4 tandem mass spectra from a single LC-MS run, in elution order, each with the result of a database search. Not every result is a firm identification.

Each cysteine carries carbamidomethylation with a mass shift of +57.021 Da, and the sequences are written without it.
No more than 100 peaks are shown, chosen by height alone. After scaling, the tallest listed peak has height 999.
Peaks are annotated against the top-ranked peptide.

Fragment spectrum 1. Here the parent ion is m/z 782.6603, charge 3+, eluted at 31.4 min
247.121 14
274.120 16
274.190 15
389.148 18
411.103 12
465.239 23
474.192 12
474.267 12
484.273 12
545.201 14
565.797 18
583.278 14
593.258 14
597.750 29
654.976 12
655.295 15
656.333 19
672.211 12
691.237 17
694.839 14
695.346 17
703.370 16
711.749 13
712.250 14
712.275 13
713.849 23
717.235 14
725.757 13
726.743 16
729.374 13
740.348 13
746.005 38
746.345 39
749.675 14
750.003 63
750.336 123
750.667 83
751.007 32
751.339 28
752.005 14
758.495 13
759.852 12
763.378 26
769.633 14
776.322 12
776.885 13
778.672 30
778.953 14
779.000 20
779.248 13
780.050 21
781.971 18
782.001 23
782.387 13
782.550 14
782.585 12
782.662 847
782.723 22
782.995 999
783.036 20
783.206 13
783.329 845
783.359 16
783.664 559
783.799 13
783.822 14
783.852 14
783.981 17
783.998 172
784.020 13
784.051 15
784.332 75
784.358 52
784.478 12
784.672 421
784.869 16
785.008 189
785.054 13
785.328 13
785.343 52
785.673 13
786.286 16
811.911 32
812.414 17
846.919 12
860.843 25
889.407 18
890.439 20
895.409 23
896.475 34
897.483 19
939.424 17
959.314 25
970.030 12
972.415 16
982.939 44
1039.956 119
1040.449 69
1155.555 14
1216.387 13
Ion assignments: 274.190 (y2), 565.797 (y10++), 717.235 (b11-NH3++), 725.757 (b11++), 750.003 (prec-H3PO4+++), 750.336 (prec-H3PO4+++ M+1), 750.667 (prec-H3PO4+++ M+2), 751.007 (prec-H3PO4+++ M+3), 759.852 (y13++), 782.662 (prec+++), 782.995 (prec+++ M+1), 783.329 (prec+++ M+2), 783.664 (prec+++ M+3), 896.475 (y8), 897.483 (y8 M+1), 959.314 (b7), 1216.387 (b9)
Top candidate: RCSS(+79.97)EQMPCPHPAEVPEVR, probability 50%; else RCS(+79.97)SEQMPCPHPAEVPEVR, probability 40%
Organism: Homo sapiens
Observed mass: 2344.959 Da

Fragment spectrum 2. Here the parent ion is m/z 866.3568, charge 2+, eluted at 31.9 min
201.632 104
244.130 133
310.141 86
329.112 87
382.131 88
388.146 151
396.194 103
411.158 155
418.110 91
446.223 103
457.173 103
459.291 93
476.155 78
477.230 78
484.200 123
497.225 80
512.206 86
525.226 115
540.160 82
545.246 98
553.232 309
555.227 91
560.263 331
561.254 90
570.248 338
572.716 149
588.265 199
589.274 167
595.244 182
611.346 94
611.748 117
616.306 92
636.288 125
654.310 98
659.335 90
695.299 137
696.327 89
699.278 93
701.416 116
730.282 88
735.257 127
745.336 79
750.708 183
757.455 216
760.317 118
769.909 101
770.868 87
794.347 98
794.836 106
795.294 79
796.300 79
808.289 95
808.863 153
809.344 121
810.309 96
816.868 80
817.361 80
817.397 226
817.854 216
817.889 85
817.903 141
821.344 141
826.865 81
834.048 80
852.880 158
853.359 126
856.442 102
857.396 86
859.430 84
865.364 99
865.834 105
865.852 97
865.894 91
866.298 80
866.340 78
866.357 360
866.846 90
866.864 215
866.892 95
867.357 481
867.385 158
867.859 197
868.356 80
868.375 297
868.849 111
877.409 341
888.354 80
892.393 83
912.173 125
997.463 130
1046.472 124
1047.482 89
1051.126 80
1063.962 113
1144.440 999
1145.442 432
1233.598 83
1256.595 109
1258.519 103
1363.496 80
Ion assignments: 388.146 (b4), 457.173 (b5-H2O), 560.263 (a6), 570.248 (b6-H2O), 572.716 (y11++), 588.265 (b6), 695.299 (y6), 745.336 (y15-H3PO4++), 821.344 (y8-H3PO4), 853.359 (b10-NH3), 866.357 (prec++), 866.864 (prec++ M+1), 892.393 (y9-H3PO4), 1046.472 (y11-H3PO4), 1047.482 (y11-H3PO4 M+1), 1144.440 (y11), 1145.442 (y11 M+1)
Top candidate: GSENSLPGAGS(+79.97)SGNFDR, probability 75%; else GSENSLPGAGSS(+79.97)GNFDR, probability 15%
Organism: Homo sapiens
Observed mass: 1730.699 Da

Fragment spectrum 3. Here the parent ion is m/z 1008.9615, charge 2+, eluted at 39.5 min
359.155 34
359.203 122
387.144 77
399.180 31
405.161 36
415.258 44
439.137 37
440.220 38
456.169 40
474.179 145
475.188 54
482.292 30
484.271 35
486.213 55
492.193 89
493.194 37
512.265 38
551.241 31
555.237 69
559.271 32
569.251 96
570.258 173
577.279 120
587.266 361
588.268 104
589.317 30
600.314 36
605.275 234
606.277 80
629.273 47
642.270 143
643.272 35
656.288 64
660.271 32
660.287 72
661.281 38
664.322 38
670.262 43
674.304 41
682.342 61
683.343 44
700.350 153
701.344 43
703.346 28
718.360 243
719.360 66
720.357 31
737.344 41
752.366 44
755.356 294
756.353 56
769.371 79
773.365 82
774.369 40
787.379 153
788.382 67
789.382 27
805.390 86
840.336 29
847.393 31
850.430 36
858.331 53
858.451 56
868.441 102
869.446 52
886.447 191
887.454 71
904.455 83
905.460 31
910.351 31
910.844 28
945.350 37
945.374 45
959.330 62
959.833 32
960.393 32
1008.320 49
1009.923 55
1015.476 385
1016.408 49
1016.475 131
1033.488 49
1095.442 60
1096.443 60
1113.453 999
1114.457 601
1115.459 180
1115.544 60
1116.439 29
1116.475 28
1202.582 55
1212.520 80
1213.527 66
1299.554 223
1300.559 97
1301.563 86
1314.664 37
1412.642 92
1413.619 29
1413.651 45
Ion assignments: 359.203 (y3), 387.144 (b4-H2O), 405.161 (b4), 474.179 (b5-H2O), 492.193 (b5), 493.194 (b5 M+1), 577.279 (a6), 587.266 (b6-H2O), 588.268 (b6-H2O M+1), 605.275 (b6), 606.277 (b6 M+1), 670.262 (y6), 700.350 (b7-H2O), 718.360 (b7), 719.360 (b7 M+1), 720.357 (b7 M+2), 787.379 (b8-H2O), 788.382 (b8-H2O M+1), 789.382 (b8-H2O M+2), 805.390 (b8), 847.393 (y9-H3PO4), 858.331 (y8), 886.447 (b9-H2O), 887.454 (b9-H2O M+1), 904.455 (b9), 905.460 (b9 M+1), 945.374 (y9), 1015.476 (y11-H3PO4), 1016.408 (y10), 1016.475 (y11-H3PO4 M+1), 1095.442 (y11-H2O), 1096.443 (y11-H2O M+1), 1113.453 (y11), 1114.457 (y11 M+1), 1115.459 (y11 M+2), 1212.520 (y12), 1213.527 (y12 M+1), 1299.554 (y13), 1300.559 (y13 M+1), 1301.563 (y13 M+2), 1314.664 (y14-H3PO4), 1412.642 (y14), 1413.651 (y14 M+1)
Top candidate: TSSESIISVPASSTSGS(+79.97)PSR, probability 85%; else TSSESIISVPASSTS(+79.97)GSPSR, probability 10%
PTMs: phosphorylation on S17
Organism: Homo sapiens
Observed mass: 2015.908 Da

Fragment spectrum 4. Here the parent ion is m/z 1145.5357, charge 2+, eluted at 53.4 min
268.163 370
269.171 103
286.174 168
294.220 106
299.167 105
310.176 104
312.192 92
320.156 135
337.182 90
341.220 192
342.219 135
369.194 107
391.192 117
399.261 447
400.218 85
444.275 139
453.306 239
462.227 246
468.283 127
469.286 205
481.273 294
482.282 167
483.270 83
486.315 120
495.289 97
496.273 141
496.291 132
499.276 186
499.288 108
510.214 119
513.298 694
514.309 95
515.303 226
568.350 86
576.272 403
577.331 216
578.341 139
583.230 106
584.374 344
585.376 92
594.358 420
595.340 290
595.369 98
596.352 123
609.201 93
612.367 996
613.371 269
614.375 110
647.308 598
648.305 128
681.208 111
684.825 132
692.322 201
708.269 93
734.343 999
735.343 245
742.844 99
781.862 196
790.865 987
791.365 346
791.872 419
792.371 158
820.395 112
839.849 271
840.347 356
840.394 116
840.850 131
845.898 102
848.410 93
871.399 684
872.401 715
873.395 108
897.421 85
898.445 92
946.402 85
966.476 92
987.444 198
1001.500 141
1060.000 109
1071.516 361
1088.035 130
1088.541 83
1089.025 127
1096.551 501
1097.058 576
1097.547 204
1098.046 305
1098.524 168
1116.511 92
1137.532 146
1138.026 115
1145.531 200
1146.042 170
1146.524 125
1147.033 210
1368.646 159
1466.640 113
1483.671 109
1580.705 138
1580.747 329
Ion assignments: 268.163 (b3-H2O), 286.174 (b3), 391.192 (y3), 399.261 (b4), 462.227 (y4), 495.289 (b5-H2O), 496.273 (b5-NH3), 513.298 (b5), 576.272 (y5), 584.374 (a6), 585.376 (a6 M+1), 594.358 (b6-H2O), 595.340 (b6-NH3), 612.367 (b6), 613.371 (b6 M+1), 614.375 (b6 M+2), 647.308 (y6), 648.305 (y6 M+1), 684.825 (y13-H3PO4++), 734.343 (y7), 735.343 (y7 M+1), 790.865 (y15-H3PO4++), 791.365 (y15-H3PO4++ M+1), 791.872 (y15-H3PO4++ M+2), 792.371 (y15-H3PO4++ M+3), 839.849 (y15++), 840.347 (y15++ M+1), 840.394 (y16-H3PO4++), 840.850 (y15++ M+2), 871.399 (y8), 872.401 (y8 M+1), 897.421 (y17-H3PO4++), 946.402 (y17++), 966.476 (y9-H2O), 1071.516 (y10), 1096.551 (prec-H3PO4++), 1097.058 (prec-H3PO4++ M+1), 1145.531 (prec++), 1146.042 (prec++ M+1), 1368.646 (y13-H3PO4), 1466.640 (y13), 1483.671 (y14-H3PO4), 1580.747 (y15-H3PO4)
Top candidate: ATLLNVPDLS(+79.97)DSIHSANASER, probability 98%
PTMs: phosphorylation on S10
Organism: Homo sapiens
Observed mass: 2289.057 Da

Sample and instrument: The sample analysed here came from Homo sapiens. Digestion of the proteins employed trypsin. MS used: autoflex.